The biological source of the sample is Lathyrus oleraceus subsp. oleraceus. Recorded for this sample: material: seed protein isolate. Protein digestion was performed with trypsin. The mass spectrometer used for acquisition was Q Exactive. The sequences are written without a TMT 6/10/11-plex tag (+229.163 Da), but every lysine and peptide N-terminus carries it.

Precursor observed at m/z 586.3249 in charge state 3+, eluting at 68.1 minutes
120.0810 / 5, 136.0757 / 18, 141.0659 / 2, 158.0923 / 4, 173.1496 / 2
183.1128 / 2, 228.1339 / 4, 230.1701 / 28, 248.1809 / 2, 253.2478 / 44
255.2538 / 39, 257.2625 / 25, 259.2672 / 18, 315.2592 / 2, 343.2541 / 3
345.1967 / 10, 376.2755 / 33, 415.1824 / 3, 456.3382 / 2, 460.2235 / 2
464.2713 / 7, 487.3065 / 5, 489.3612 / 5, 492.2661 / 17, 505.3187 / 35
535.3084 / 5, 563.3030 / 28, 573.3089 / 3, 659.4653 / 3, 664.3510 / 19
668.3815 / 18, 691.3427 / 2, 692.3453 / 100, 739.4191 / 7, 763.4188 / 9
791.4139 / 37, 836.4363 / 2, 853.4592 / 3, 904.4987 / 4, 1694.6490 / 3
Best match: DFAEVLNAYEK (99%)
Calculated monoisotopic mass: 1755.9449 Da; Precursor mass error: +4.5 ppm; Share of listed intensity explained: 70%; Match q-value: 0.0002; From protein: Tryptophan--tRNA ligase, cytoplasmic (KIW84_046313, A0A9D4XMT4); Taxon: Pisum sativum
Fragment annotation: immonium F at 120.0810; immonium Y at 136.0757; internal LN at 228.1339; tag ion at 230.1701; b(1) at 345.1967; y(1) at 376.2755; a(2) at 464.2713; y(2)-H2O at 487.3065; b(2) at 492.2661; y(2) at 505.3187; a(3) at 535.3084; b(3) at 563.3030; a(4) at 664.3510; y(3) at 668.3815; b(4) at 692.3453; y(4) at 739.4191; a(5) at 763.4188; b(5) at 791.4139; y(5)-NH3 at 836.4363; y(5) at 853.4592; b(6) at 904.4987